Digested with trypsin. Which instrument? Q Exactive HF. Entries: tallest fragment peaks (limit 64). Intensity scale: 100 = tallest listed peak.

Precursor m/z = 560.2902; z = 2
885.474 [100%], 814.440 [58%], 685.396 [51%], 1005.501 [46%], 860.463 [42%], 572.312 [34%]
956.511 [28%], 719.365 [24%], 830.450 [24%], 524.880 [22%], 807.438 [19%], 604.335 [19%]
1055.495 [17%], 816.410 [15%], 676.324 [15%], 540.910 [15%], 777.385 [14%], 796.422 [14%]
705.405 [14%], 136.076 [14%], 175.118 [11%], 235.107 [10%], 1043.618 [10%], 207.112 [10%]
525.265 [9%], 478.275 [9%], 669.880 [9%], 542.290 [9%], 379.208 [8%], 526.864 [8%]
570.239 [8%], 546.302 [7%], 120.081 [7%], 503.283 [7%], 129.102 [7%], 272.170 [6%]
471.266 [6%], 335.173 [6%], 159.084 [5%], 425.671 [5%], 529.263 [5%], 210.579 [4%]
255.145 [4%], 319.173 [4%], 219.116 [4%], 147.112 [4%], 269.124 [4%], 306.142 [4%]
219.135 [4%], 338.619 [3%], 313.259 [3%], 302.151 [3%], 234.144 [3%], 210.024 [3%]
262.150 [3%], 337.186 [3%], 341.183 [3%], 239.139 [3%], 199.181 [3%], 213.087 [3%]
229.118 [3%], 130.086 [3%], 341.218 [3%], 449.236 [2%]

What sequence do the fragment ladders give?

The precursor has m/z 560.2902 and charge 2+, which gives a neutral mass of 1118.566 Da.

y ions in order from the C-terminus, measured from water plus a proton (19.018):
y1 175.118: +156.100 = R
y2 272.170: +97.052 = P
y4 471.266: +199.096 = possibly A + Q
y5 572.312: +101.046 = T
y6 685.396: +113.084 = L/I
y7 814.440: +129.044 = E
y8 885.474: +71.034 = A
y9 956.511: +71.037 = A
From the end of the y ladder to the whole peptide (MH+): 163.06 = Y

b ladder, read from the N-terminal end, beginning with a proton (1.007):
b2 235.107: +234.100 = possibly A + Y, or F + S, or H + P
b3 306.142: +71.035 = A

That gives YAAELT[199.096]PR; these steps do not settle the rest. L is written for L/I.

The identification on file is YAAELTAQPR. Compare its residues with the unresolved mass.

199.096 Da is AQ, whose residues add up to 199.096.
Whole peptide: calculated 1118.572 Da, measured 1118.566.

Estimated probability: 90%
Explained peaks: 136.076 (imm Y) | 175.118 (y1) | 207.112 (a2) | 235.107 (b2) | 255.145 (y2-NH3) | 272.170 (y2) | 306.142 (b3) | 471.266 (y4) | 572.312 (y5) | 685.396 (y6) | 796.422 (y7-H2O) | 814.440 (y7) | 885.474 (y8) | 956.511 (y9)